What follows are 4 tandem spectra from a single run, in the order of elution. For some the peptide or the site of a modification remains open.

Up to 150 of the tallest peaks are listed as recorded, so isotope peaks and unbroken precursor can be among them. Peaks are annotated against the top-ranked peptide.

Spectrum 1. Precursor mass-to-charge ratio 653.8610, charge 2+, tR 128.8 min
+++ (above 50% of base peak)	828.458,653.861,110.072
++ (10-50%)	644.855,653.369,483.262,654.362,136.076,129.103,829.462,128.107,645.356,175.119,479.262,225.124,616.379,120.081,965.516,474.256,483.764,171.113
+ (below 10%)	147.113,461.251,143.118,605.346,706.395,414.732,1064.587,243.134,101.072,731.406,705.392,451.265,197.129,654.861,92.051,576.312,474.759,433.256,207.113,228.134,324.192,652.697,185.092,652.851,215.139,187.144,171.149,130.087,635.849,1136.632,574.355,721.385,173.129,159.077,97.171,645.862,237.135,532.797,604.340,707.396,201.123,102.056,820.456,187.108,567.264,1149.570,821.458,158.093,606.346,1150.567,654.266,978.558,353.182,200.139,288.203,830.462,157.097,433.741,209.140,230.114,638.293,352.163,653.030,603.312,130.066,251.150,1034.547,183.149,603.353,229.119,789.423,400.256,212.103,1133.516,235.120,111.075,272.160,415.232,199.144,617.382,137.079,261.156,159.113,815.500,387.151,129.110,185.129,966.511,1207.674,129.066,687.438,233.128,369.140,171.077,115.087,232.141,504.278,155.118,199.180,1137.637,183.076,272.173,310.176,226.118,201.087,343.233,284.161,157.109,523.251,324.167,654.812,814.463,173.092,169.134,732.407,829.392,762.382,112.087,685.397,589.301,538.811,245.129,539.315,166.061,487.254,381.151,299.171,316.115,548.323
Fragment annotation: immonium H 110.072; immonium H 13C 111.075; immonium R-NH3 112.087; a1 128.107; a1 13C 129.110; LG-CO internal 143.118; y1-H2O 157.109; y1-NH3 158.093; AS internal 159.077; SV-CO internal 159.113; LG internal 171.113; SL-CO internal 173.129; y1 175.119; SV internal 187.108; SL internal 201.123; VH-CO internal 209.140; a2 215.139; b2-H2O 225.124; y2 232.141; HP internal 235.120; VH internal 237.135; b2 243.134; ASL internal 272.160; SVH internal 324.167; b3-H2O 324.192; y8(2+) 414.732; y8(2+) 13C 415.232; a4 451.265; b4-H2O 461.251; y9-H2O(2+) 474.256; y9-H2O(2+) 13C 474.759; b4 479.262; y9(2+) 483.262; y9(2+) 13C 483.764; y10(2+) 532.797; a5 548.323; b5 576.312; y6 616.379; y6 13C 617.382; precursor-H2O(2+) 644.855; precursor-H2O(2+) 13C 645.356; precursor-H2O(2+) 13C2 645.862; precursor(2+) 653.861; precursor(2+) 13C 654.362; precursor(2+) 13C2 654.861; y7 731.406; y7 13C 732.407; b7 762.382; y8 828.458; y8 13C 829.462; y8 13C2 830.462; y9 965.516; y9 13C 966.511; y10 1064.587
Top hit: (ac)-LSVHPDASLLGR (fair)

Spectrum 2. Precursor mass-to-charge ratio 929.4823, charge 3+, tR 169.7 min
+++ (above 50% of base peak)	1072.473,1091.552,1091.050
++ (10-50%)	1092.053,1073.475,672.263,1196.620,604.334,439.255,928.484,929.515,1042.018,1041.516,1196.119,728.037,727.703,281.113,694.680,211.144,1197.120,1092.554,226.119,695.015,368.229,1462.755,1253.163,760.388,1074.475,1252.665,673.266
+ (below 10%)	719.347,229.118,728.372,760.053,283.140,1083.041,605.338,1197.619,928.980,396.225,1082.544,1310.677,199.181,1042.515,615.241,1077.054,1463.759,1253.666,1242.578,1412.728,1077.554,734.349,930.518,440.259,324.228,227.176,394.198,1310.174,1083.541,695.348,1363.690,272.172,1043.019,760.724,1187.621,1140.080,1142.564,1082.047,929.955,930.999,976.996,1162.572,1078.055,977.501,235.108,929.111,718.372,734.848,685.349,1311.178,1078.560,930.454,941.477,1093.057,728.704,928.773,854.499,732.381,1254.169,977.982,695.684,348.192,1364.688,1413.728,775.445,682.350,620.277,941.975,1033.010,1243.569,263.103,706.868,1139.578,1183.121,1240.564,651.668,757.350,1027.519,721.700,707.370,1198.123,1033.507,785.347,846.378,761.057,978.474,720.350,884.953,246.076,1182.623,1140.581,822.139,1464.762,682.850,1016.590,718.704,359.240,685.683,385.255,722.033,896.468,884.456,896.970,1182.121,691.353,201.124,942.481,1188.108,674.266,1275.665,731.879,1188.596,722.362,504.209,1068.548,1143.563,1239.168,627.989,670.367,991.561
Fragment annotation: a2 199.181; b2 227.176; y2-H2O 263.103; y2 281.113; PLL internal 324.228; y3 394.198; EVPL internal 439.255; EVPL internal 13C 440.259; y5 604.334; y5 13C 605.338; PAHNAE internal 620.277; b11(2+) 682.350; b11(2+) 13C 682.850; b12(2+) 731.879; b12(2+) 13C 732.381; b7 854.499; b15(2+) 884.456; b15(2+) 13C 884.953; b16(2+) 941.477; b16(2+) 13C 941.975; b16(2+) 13C2 942.481; b17(2+) 976.996; b17(2+) 13C 977.501; b8 991.561; b18-NH3(2+) 1033.010; b18-NH3(2+) 13C 1033.507; b18(2+) 1041.516; b18(2+) 13C 1042.018; b18(2+) 13C2 1042.515; b18(2+) 13C3 1043.019; b19-H2O(2+) 1082.047; b19-NH3(2+) 1082.544; b19-NH3(2+) 13C 1083.041; b19-NH3(2+) 13C2 1083.541; b19(2+) 1091.050; b19(2+) 13C 1091.552; b19(2+) 13C2 1092.053; b19(2+) 13C3 1092.554; b20(2+) 1139.578; b20(2+) 13C 1140.080; b20(2+) 13C2 1140.581; b21(2+) 1196.119; b21(2+) 13C 1196.620; b21(2+) 13C2 1197.120; b21(2+) 13C3 1197.619; b22(2+) 1252.665; b22(2+) 13C 1253.163; b22(2+) 13C2 1253.666; b22(2+) 13C3 1254.169; b23(2+) 1310.174; b23(2+) 13C 1310.677; b23(2+) 13C2 1311.178; b11 1363.690; b11 13C 1364.688; b12 1462.755; b12 13C 1463.759; b12 13C2 1464.762
Top hit: IIEEQKLHEQDVPAHNAEVPLLDF isolated at M+2 (firm)

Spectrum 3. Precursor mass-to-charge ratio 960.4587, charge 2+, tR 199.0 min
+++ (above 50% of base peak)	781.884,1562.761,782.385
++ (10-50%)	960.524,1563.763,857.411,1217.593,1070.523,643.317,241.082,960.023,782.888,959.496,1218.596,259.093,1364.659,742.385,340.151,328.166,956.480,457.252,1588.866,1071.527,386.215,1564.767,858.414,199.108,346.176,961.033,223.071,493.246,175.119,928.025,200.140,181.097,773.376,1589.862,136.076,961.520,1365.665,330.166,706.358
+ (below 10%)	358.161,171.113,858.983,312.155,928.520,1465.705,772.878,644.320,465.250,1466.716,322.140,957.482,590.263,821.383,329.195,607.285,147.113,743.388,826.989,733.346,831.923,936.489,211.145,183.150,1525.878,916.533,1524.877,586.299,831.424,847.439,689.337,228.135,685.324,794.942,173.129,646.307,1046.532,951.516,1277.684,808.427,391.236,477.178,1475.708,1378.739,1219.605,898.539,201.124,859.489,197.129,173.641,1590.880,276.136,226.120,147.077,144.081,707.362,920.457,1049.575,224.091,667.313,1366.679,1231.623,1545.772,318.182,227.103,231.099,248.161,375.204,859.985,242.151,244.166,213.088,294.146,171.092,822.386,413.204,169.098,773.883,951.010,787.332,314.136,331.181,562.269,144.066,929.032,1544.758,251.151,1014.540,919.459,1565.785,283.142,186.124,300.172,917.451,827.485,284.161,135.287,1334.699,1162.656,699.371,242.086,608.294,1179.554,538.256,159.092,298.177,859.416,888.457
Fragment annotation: a1 144.066; PT-CO internal 171.113; y1 175.119; PT-H2O internal 181.097; VP internal 197.129; PT internal 199.108; AGP internal 226.120; a2 231.099; b2-H2O 241.082; b2-H2O 13C 242.086; b2 259.093; AGPG internal 283.142; SVP internal 284.161; VPT internal 298.177; PTF-H2O internal 328.166; y3 329.195; a3 330.166; b3-H2O 340.151; PTF internal 346.176; b3 358.161; y4 386.215; y5 457.252; PTFF internal 493.246; b5-H2O 538.256; y6 586.299; PTFFN internal 607.285; y7 643.317; y7 13C 644.320; b6-H2O 685.324; PTFFNV internal 706.358; PTFFNV internal 13C 707.362; y8 742.385; y8 13C 743.388; y15-H2O(2+) 772.878; y15-NH3(2+) 773.376; y15-NH3(2+) 13C 773.883; y15(2+) 781.884; y15(2+) 13C 782.385; y15(2+) 13C2 782.888; y16(2+) 831.424; y16(2+) 13C 831.923; y9 857.411; y9 13C 858.414; y9 13C2 859.416; y10 956.480; y10 13C 957.482; y11 1070.523; y11 13C 1071.527; y12 1217.593; y12 13C 1218.596; y12 13C2 1219.605; y13 1364.659; y13 13C 1365.665; y13 13C2 1366.679; y14 1465.705; y14 13C 1466.716; y15-H2O 1544.758; y15-H2O 13C 1545.772; y15 1562.761; y15 13C 1563.763; y15 13C2 1564.767
Top hit: (ac)-ESVPTFFNVDVGEAGPGR (good)

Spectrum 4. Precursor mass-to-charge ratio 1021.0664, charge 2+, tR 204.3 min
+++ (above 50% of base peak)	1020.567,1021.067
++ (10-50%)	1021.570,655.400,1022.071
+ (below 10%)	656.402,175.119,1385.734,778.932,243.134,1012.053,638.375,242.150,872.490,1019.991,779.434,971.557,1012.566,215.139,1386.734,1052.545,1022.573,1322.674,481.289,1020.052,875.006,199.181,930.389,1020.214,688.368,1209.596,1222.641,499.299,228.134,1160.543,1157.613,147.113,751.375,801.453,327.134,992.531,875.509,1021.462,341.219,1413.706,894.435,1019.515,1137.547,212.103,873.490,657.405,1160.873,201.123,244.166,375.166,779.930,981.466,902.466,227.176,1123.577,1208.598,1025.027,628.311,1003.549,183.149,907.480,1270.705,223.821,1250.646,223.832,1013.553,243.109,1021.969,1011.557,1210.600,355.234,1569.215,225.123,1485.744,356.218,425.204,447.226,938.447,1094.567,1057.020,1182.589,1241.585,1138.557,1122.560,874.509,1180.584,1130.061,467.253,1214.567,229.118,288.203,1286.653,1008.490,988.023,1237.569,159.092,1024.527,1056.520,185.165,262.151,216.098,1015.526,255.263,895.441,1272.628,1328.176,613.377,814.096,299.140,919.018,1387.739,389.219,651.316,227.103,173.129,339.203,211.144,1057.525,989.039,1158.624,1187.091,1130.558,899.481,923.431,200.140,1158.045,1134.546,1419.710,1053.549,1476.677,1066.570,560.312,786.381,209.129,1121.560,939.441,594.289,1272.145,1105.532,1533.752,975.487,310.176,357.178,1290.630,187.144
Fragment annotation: y1 175.119; PL-CO internal 183.149; a2 199.181; LN-CO internal 200.140; LD-CO internal 201.123; PL internal 211.144; EL-CO internal 215.139; EL-H2O internal 225.123; b2 227.176; LN internal 228.134; LD internal 229.118; LQ internal 242.150; EL internal 243.134; LAVG internal 341.219; b3 355.234; AVGE internal 357.178; GFLA internal 389.219; EGFL internal 447.226; b4-NH3 467.253; PLNR internal 481.289; y5-NH3 638.375; y5 655.400; y5 13C 656.402; y5 13C2 657.405; b6 688.368; y14(2+) 778.932; y14(2+) 13C 779.434; y14(2+) 13C2 779.930; b7 801.453; b8 872.490; b8 13C 873.490; y16(2+) 907.480; b9 971.557; precursor-H2O(2+) 1011.557; precursor-NH3(2+) 1012.053; precursor(2+) 1020.567; precursor(2+) 13C 1021.067; precursor(2+) 13C2 1021.570; precursor(2+) 13C3 1022.071; y9-NH3 1052.545; y9-NH3 13C 1053.549; b11 1157.613; b11 13C 1158.624; b12 1270.705; b13 1385.734; b13 13C 1386.734; b13 13C2 1387.739
Top hit: LLQEGFLAVGELDPLNRR isolated at M+1 (firm)

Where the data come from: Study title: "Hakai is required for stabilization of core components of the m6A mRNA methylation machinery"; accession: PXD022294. Organism of origin: Drosophila melanogaster. Conditions of this sample: strain: S2R+; material: cells; genotype: control knockdown (lacZ dsRNA). The protein sample was treated with trypsin for digestion. Instrument and fragmentation method: Q Exactive Plus, HCD.